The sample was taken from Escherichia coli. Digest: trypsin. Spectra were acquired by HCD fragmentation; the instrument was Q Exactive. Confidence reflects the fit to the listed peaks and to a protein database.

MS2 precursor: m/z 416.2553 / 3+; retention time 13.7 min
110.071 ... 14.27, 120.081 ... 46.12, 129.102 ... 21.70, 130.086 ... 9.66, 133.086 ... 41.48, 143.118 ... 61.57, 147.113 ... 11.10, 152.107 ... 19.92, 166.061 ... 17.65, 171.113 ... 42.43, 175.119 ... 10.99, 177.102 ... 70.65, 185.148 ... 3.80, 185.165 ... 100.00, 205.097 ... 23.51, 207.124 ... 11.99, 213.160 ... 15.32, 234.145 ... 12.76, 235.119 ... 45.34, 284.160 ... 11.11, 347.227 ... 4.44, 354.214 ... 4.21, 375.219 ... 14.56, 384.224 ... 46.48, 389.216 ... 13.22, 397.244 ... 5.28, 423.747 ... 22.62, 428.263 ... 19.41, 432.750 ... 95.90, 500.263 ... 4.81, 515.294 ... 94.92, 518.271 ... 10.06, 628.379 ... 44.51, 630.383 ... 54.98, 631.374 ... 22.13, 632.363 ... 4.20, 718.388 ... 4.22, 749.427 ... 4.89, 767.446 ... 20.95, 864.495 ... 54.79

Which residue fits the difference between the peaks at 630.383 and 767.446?
The difference is 137.063, which corresponds to histidine (H), residue mass 137.059.

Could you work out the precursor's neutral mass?
Computed: 1245.744 Da. Method: (m/z − 1.00728) × 3.

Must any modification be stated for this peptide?
Yes, report crotonylation on K8.

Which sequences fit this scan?
LVAVPHSK(+68.03)LSK
ID confidence: 0.99

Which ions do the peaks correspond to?
a2	185.17
y7^2+	432.75
internal VA-CO	143.12
y5	630.38
y7	864.50
y6^2+	384.22
internal PH	235.12
internal VA	171.11
y7-H2O^2+	423.75
y1-H2O	129.10
y6	767.45
b2	213.16
y6-H2O^2+	375.22
imm. H	110.07
y2	234.15
internal PH-CO	207.12
internal SK(+68.03)	284.16
y1	147.11
internal PHSK(+68.03)	518.27
y1-NH3	130.09
internal SK(+68.03)L	397.24
y6-H2O	749.43
y3	347.23
internal PHSK(+68.03)LS	718.39

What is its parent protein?
Inorganic pyrophosphatase (ppa, P0A7B0), residues 106 to 116.

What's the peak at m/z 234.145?
Peak at m/z 234.145, assigned y2: the last 2 residues (SK), charge 1+.